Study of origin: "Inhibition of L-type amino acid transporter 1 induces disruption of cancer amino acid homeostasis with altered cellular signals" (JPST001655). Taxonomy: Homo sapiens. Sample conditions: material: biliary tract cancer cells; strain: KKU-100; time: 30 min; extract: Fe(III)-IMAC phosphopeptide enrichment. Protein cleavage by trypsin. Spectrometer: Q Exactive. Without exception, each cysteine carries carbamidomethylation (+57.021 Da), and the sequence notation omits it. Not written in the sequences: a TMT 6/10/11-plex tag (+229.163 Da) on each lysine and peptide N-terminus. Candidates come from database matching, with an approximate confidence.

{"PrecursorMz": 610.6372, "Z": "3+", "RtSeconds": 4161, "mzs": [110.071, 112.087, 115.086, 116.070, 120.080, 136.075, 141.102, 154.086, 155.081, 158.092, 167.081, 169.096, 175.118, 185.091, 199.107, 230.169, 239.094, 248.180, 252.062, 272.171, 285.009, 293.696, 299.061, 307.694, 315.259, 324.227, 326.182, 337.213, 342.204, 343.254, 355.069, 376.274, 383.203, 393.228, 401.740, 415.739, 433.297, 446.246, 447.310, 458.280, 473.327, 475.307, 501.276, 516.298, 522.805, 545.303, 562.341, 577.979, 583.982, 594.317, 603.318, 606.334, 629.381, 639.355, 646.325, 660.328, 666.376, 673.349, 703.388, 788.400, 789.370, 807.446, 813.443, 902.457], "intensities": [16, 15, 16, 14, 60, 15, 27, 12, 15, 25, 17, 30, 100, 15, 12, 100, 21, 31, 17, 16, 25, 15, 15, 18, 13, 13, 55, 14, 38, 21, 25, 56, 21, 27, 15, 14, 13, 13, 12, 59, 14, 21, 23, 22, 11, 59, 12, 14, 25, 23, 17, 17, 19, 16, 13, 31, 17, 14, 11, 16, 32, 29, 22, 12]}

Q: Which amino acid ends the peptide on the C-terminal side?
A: Residue: arginine (R).

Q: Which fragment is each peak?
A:
| m/z | ion |
|---|---|
| 112.087 | immonium R-NH3 |
| 120.080 | immonium F |
| 158.092 | y1-NH3 |
| 175.118 | y1 |
| 230.169 | tag ion |
| 307.694 | b3 2+ |
| 315.259 | a1 |
| 326.182 | y3-NH3 |
| 342.204 | b4-H3PO4 2+ |
| 343.254 | b1 |
| 415.739 | b5-H3PO4 2+ |
| 458.280 | b2 |
| 545.303 | y5 |
| 577.979 | precursor-H3PO4 3+ |
| 594.317 | b8-H3PO4 2+ |
| 660.328 | y6 |
| 789.370 | y7 |
| 902.457 | y8 |

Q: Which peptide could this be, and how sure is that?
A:
#1 LDRS(ph)FLEDTTPAR	99%

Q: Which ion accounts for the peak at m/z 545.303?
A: m/z 545.303 is assigned as y5, that is, the last 5 residues (TTPAR), charge 1+.